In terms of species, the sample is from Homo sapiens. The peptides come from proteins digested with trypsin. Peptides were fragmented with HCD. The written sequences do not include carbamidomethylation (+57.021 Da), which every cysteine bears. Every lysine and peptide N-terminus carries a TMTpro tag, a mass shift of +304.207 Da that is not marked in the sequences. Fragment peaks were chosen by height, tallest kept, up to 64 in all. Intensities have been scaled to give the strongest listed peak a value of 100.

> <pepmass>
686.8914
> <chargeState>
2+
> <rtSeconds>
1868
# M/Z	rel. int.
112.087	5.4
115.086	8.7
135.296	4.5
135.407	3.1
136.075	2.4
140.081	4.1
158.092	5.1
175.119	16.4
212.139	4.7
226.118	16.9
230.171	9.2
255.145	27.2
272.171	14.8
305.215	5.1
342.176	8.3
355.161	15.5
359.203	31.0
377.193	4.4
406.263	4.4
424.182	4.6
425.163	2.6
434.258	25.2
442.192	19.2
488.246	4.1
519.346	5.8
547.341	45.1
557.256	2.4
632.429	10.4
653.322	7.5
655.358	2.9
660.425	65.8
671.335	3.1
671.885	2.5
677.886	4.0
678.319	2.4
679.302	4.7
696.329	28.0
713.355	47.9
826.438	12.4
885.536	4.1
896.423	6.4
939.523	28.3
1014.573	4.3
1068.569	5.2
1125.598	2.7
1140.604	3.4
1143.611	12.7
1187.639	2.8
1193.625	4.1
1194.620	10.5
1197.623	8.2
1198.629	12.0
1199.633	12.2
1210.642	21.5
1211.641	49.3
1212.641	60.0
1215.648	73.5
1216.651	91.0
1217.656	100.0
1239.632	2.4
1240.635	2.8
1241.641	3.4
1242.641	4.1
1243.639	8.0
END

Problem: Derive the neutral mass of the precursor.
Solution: 1371.768 Da [(m/z − 1.00728) × 2].

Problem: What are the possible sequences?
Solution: ELIPQESPR
Match confidence: confident

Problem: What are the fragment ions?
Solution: y1 175.119, y2 272.171, y3 359.203, y4 488.246, y6 713.355, y7 826.438, y8 939.523, b1 434.258, b2 547.341, b3 660.425, b5 885.536, b6 1014.573, y1-NH3 158.092, y2-NH3 255.145, y3-NH3 342.176, y6-NH3 696.329, a1 406.263, a2 519.346, a3 632.429, precursor-H2O^2+ 677.886, int. PQE 355.161, int. PQES 442.192, Imm-R-NH3 112.087, cleaved tag 305.215

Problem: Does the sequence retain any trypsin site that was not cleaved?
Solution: None present.

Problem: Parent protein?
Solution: Splicing factor ESS-2 homolog (ESS2, Q96DF8), residues 286 to 294.

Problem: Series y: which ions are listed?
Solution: y1, y2, y3, y4, y6, y7 and y8.